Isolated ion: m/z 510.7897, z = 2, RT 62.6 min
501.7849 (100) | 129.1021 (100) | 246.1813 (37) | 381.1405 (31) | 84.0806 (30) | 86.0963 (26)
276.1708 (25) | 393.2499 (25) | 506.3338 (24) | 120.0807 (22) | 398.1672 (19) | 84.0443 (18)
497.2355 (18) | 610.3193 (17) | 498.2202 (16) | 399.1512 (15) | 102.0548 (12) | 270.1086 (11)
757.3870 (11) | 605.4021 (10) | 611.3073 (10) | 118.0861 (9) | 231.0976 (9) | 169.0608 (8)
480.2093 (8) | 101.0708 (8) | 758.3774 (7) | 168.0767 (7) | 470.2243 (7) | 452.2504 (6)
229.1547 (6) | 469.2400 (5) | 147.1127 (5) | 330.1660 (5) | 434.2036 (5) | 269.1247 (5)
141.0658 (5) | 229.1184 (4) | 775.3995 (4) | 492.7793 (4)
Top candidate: QGTEVIFKV
Confidence: almost certain
PTMs: none
Chemical formula: C47H77N11O14
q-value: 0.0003
Assignments:
118.0861  y1
246.1813  y2
393.2499  y3
506.3338  y4
605.4021  y5
775.3995  b7
452.2504  b8++
229.1547  y2-NH3
168.0767  b2-H2O
169.0608  b2-NH3
269.1247  b3-H2O
270.1086  b3-NH3
398.1672  b4-H2O
399.1512  b4-NH3
497.2355  b5-H2O
498.2202  b5-NH3
610.3193  b6-H2O
611.3073  b6-NH3
757.3870  b7-H2O
758.3774  b7-NH3
101.0708  a1
501.7849  parent-H2O++
229.1184  int(EV)
231.0976  int(TE)
276.1708  int(FK)
330.1660  int(TEV)
84.0443  E-H2O immonium
84.0806  K-NH3 immonium
86.0963  L/I immonium
102.0548  E immonium
120.0807  F immonium

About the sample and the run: Source organism: Homo sapiens. Conditions of this sample: run type: fraction series; strain: SK-N-MC expressing HLA-A*02:01; material: cells; health: Ewing sarcoma; treatment: interferon gamma; dose: 100 IU/mL; time: 24 h; extract: HLA class I peptides (bb7.2 immunoprecipitation); fraction: 2. The samples were not digested with a protease. Instrument used: Orbitrap Fusion. Fragmentation used: HCD.